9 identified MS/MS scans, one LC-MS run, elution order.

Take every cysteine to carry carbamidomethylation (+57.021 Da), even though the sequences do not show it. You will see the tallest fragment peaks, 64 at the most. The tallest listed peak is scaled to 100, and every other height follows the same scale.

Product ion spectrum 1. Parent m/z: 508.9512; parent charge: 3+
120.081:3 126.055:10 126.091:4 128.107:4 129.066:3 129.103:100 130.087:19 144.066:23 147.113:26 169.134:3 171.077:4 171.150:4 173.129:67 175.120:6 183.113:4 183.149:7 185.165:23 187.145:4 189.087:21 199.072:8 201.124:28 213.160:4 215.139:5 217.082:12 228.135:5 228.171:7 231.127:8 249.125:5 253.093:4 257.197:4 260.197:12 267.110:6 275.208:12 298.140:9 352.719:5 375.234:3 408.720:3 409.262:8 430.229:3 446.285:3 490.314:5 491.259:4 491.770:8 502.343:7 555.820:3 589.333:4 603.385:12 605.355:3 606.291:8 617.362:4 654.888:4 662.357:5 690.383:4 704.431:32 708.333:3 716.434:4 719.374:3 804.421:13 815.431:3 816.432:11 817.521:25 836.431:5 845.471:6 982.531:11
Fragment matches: 129.10 y1-H2O, 147.11 y1, 189.09 a2, 130.09 y1-NH3, 217.08 b2, 275.21 y2, 982.53 y8, 298.14 b3-H2O, 199.07 b2-H2O, 491.77 y8^2, 845.47 y7, 662.36 b6-H2O, 654.89 y11^2, 617.36 y5, 257.20 y2-H2O, 716.43 y6, 605.36 y10^2, 555.82 y9^2
Leading candidate: DTVVKHEVENVKK - 0.99

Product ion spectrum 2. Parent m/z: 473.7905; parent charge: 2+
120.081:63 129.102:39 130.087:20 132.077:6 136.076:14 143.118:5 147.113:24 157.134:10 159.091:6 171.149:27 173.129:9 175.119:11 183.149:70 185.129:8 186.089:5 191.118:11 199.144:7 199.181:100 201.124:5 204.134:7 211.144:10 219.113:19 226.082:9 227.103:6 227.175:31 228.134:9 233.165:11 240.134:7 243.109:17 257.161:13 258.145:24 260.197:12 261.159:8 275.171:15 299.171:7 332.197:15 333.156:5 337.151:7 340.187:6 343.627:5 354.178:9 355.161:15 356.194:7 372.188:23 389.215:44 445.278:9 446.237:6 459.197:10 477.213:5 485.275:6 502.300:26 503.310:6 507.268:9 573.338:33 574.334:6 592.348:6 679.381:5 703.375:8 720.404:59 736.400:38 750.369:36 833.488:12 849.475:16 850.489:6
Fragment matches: 199.18 a2, 120.08 imm F, 720.40 y6, 389.22 y3, 129.10 y1-H2O, 573.34 y5, 227.18 b2, 502.30 y4, 147.11 y1, 258.15 y2-NH3, 372.19 y3-NH3, 130.09 y1-NH3, 219.11 FA internal, 243.11 NQ internal, 275.17 y2, 332.20 LFA internal, 257.16 y2-H2O, 833.49 y7, 191.12 FA-CO internal, 233.17 LF-CO internal, 157.13 AI-CO internal, 445.28 b4, 228.13 IN internal, 703.38 y6-NH3, 261.16 LF internal, 185.13 AI internal, 299.17 AIN internal, 356.19 INQ internal, 485.28 y4-NH3, 446.24 FAIN internal
Leading candidate: ILFAINQK - 0.99

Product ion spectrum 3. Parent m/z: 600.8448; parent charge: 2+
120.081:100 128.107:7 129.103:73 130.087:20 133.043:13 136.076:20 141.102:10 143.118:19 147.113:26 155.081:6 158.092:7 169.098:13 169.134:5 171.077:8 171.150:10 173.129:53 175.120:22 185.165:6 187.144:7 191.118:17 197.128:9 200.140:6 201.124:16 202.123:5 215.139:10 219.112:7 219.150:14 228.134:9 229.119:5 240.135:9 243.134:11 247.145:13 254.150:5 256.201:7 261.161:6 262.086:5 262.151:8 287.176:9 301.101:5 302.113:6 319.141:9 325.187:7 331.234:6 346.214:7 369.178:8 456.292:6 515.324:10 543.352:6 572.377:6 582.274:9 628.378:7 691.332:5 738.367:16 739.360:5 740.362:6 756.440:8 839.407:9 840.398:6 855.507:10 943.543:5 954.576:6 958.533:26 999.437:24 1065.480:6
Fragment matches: 129.10 y1-H2O, 147.11 y1, 130.09 y1-NH3, 240.14 b2-H2O, 369.18 b3-H2O, 572.38 y5, 331.23 y3, 943.54 y8
Leading candidate: [Acetyl]-SKEEIIQAIK - 0.90

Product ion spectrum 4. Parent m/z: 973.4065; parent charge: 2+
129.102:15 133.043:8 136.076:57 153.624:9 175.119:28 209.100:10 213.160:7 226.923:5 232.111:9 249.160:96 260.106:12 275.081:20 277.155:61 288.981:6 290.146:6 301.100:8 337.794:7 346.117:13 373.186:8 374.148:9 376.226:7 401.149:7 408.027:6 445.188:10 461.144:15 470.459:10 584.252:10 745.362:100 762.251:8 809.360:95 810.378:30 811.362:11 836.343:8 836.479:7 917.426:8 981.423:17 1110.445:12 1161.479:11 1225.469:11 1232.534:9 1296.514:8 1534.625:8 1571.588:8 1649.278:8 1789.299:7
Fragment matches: 745.36 y7-CH4SO, 249.16 a2, 809.36 y7, 277.16 b2, 136.08 imm Y, 175.12 y1, 275.08 CN internal, 981.42 y9, 461.14 CNAD internal, 346.12 CNA internal, 260.11 VC internal, 1110.45 y10, 1225.47 y11, 1161.48 y11-CH4SO, 584.25 y4, 445.19 VCNA internal, 232.11 VC-CO internal, 374.15 VCN internal, 1296.51 y12, 373.19 y3-CH4SO, 133.04 imm C(cam), 376.23 b3, 213.16 IV internal, 290.15 y2
Leading candidate: YIVCNADEGDPGAFM[Oxidation]DR - 0.99

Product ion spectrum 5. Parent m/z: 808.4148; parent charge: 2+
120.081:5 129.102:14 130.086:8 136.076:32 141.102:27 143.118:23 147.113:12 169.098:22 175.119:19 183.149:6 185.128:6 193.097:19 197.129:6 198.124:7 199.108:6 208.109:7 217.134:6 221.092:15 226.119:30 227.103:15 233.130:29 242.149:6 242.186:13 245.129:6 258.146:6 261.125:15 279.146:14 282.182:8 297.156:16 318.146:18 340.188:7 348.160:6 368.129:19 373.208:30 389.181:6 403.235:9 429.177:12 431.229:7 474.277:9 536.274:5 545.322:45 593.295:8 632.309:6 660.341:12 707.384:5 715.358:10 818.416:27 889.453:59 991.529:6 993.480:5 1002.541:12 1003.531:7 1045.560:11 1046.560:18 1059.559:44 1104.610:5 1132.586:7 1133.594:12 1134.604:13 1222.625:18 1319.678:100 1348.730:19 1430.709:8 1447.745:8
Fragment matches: 1319.68 y12, 889.45 y8, 545.32 y4, 1059.56 y10, 136.08 imm Y, 226.12 PQ internal, 233.13 PY-CO internal, 141.10 a2, 818.42 y7, 169.10 b2, 193.10 YG-CO internal, 175.12 y1, 1222.63 y11, 318.15 PYG internal, 297.16 b3, 221.09 YG internal, 261.13 PY internal, 279.15 b3-H2O, 660.34 y5, 1002.54 y9, 715.36 y13-H2O^2, 1447.75 y13, 1430.71 y13-NH3, 198.12 PQ-CO internal, 431.23 PYGI internal, 185.13 IA internal, 389.18 QPY internal, 242.15 GIA internal
Leading candidate: APQPYGIAGTDAWLR - 0.85 / APQPYGIAGTDAWIR - 0.15
Leucine and isoleucine cannot be told apart here.

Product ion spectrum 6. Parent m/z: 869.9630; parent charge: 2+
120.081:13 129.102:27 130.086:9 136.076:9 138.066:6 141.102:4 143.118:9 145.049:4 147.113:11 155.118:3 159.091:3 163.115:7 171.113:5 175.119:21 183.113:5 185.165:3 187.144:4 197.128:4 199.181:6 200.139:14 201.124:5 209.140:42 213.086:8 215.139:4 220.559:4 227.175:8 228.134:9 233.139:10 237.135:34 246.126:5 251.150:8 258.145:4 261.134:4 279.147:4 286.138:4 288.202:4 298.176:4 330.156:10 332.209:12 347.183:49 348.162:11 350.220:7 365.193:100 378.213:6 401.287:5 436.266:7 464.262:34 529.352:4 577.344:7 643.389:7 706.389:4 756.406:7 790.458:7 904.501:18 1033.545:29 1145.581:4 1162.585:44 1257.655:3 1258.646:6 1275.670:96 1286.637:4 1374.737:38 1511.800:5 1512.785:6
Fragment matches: 365.19 b3, 1275.67 y10, 347.18 b3-H2O, 1162.59 y9, 209.14 HV-CO internal, 1374.74 y11, 237.14 HV internal, 464.26 b4, 1033.55 y8, 175.12 y1, 904.50 y7, 200.14 a2, 120.08 imm F, 228.13 b2, 251.15 LH internal, 227.18 LI internal, 577.34 b5, 350.22 LHV internal, 790.46 y6, 436.27 a4, 643.39 y5, 756.41 y12^2, 199.18 LI-CO internal, 1258.65 y10-NH3, 401.29 y3, 1511.80 y12, 529.35 y4, 288.20 y2, 706.39 b6, 1257.66 y10-H2O
Leading candidate: NLHVLEENFNQLIR - 0.99

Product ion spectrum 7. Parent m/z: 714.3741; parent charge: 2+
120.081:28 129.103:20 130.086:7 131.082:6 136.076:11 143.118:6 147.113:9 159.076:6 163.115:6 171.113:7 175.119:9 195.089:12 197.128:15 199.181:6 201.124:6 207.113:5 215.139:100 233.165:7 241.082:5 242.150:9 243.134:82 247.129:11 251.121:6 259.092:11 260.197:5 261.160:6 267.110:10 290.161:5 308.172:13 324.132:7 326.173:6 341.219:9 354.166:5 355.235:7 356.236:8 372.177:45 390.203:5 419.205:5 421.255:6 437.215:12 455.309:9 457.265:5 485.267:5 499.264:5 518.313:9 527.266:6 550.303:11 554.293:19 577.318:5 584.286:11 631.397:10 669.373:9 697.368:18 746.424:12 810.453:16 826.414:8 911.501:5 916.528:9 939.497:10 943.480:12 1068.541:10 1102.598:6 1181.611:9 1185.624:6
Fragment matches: 215.14 a2, 243.13 b2, 372.18 b3, 120.08 imm F, 554.29 y5, 308.17 HGL internal, 943.48 y8, 195.09 HG internal, 437.22 LEHG internal, 247.13 y2, 259.09 EE internal, 1068.54 b9, 267.11 EH internal, 1181.61 b10, 233.17 IF-CO internal, 324.13 EHG internal, 171.11 GL internal, 261.16 IF internal, 421.26 HGLI internal, 1185.62 y10, 143.12 GL-CO internal, 241.08 EE-H2O internal, 457.27 a4, 390.20 EIF internal, 485.27 b4, 354.17 b3-H2O
Leading candidate: LEEIFLEHGLID - 0.99

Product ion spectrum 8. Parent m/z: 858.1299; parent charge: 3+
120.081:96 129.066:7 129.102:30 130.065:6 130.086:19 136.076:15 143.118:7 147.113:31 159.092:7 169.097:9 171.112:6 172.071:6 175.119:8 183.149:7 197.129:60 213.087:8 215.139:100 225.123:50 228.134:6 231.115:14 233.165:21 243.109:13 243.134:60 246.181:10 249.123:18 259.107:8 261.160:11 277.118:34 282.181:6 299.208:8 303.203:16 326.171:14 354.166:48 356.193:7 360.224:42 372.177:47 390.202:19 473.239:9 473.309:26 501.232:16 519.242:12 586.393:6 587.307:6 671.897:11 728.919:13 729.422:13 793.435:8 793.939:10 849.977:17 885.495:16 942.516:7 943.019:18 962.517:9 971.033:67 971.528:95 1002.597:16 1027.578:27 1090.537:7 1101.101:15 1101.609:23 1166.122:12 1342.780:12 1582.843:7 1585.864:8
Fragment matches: 215.14 a2, 120.08 imm F, 971.53 y19^2+i, 971.03 y19^2, 243.13 b2, 225.12 b2-H2O, 354.17 b3-H2O, 372.18 b3, 360.22 y4, 277.12 EF internal, 147.11 y1, 129.10 y1-H2O, 1027.58 y20^2, 473.31 y5, 1101.61 y21^2+i, 233.17 FL-CO internal, 390.20 LEF internal, 130.09 y1-NH3, 249.12 FT internal, 849.98 y16^2, 885.50 y17^2, 1002.60 y10, 303.20 y3, 501.23 b4-H2O, 1101.10 y21^2, 243.11 GNA internal, 729.42 y14^2+i, 728.92 y14^2, 519.24 b4, 1342.78 y13, 261.16 FL internal, 671.90 y13^2, 793.94 y15^2+i, 246.18 y2, 962.52 y19-NH3^2, 793.44 y15^2, 259.11 EF-H2O internal, 1585.86 y15, 356.19 LGNA internal, 942.52 y18^2, 143.12 LG-CO internal, 172.07 GN internal, 228.13 LGG internal, 586.39 y6, 171.11 LG internal
Leading candidate: ELEFLGNAIENPSRPFTAILGGVK - 0.99

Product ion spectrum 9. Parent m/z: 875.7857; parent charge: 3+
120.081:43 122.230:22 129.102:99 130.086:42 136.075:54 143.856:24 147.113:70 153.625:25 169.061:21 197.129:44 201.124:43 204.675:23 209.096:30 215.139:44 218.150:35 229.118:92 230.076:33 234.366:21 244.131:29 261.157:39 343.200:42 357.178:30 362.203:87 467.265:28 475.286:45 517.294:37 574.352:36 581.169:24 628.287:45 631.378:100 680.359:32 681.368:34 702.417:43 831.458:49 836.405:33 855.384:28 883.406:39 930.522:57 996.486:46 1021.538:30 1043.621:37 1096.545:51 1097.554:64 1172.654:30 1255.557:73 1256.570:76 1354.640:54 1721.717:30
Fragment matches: 631.38 y6, 129.10 y1-H2O, 229.12 b2, 362.20 y3, 1256.57 b12+i, 1255.56 b12, 147.11 y1, 930.52 y9, 1354.64 b13, 831.46 y8, 996.49 b9, 628.29 b12^2, 475.29 y4, 197.13 IT-H2O internal, 215.14 IT internal, 702.42 y7, 201.12 a2, 343.20 y7-NH3^2, 130.09 y1-NH3, 261.16 y2, 883.41 b8, 1043.62 y10, 574.35 y5, 357.18 VEAG internal, 1172.65 y11, 244.13 y2-NH3
Leading candidate: DLGIHSEMISDGVVELVEAGVITNK - 0.99

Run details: Sample details: organism: Clostridium kluyveri-dominated enrichment culture; material: cell pellet; medium: mineral medium. Enzyme used for proteolysis: trypsin. Peptides were fragmented with HCD and the spectra were recorded on Q Exactive.